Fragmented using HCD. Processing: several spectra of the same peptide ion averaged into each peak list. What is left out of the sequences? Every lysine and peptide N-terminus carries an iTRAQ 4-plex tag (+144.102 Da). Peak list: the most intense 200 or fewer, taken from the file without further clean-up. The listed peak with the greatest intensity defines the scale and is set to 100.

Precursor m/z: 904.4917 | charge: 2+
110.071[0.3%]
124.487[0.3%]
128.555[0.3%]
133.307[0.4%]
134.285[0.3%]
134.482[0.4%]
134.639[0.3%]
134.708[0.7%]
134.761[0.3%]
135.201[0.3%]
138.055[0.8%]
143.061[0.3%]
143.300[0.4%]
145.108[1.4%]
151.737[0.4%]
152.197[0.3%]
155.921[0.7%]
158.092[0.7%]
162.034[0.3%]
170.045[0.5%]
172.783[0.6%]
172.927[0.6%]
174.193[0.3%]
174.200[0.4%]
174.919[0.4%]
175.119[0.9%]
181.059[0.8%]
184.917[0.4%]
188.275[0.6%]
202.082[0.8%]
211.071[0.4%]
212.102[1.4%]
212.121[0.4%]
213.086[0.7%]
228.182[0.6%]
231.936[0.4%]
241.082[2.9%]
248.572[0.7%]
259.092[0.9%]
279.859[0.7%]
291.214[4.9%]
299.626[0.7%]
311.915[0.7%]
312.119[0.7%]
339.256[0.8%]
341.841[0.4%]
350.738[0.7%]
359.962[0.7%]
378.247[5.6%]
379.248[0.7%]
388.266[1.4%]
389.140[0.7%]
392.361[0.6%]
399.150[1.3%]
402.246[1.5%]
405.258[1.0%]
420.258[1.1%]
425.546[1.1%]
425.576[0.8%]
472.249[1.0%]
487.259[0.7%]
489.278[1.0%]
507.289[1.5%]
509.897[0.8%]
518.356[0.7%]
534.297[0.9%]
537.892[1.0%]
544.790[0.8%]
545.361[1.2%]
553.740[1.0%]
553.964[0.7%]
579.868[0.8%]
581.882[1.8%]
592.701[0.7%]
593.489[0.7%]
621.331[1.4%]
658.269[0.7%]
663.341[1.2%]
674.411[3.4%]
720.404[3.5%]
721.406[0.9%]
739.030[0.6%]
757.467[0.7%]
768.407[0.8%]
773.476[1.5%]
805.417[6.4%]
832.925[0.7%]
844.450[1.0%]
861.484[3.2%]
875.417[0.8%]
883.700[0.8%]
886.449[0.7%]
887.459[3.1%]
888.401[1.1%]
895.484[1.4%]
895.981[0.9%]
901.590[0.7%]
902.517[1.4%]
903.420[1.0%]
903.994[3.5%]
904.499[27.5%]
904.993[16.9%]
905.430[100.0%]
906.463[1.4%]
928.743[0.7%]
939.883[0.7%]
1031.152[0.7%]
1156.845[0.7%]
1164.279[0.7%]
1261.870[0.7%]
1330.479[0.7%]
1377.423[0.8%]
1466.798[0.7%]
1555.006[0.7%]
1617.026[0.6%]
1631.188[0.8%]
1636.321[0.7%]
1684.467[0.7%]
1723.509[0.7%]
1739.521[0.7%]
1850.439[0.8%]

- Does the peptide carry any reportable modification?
  No reportable modification.

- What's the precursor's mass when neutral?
  Neutral mass: 1806.969 Da; formula: (m/z − 1.00728) × 2.

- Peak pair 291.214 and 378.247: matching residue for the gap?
  Gap of 87.033 observed, consistent with residue mass 87.032 for serine (S).

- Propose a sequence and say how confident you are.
  QKEVEADVNESK (confident, 99%)

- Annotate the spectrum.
  intact tag 145.108
y1 291.214
y2 378.247
y2 13C 379.248
y3-H2O 489.278
y3 507.289
b7^2 544.790
b2 545.361
y4 621.331
b3 674.411
y5 720.404
y5 13C 721.406
y11^2 768.407
b4 773.476
prec-H2O^2 895.484
prec-H2O^2 13C 895.981
b5 902.517
prec^2 904.499
prec^2 13C 904.993
y7 906.463

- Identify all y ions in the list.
  y1, y2, y3, y4, y5, y7 and y11.

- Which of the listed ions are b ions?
  b2, b3, b4, b5 and b7.

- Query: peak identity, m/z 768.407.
  m/z 768.407, ion y11^2, the last 11 residues (KEVEADVNESK), charge 2+.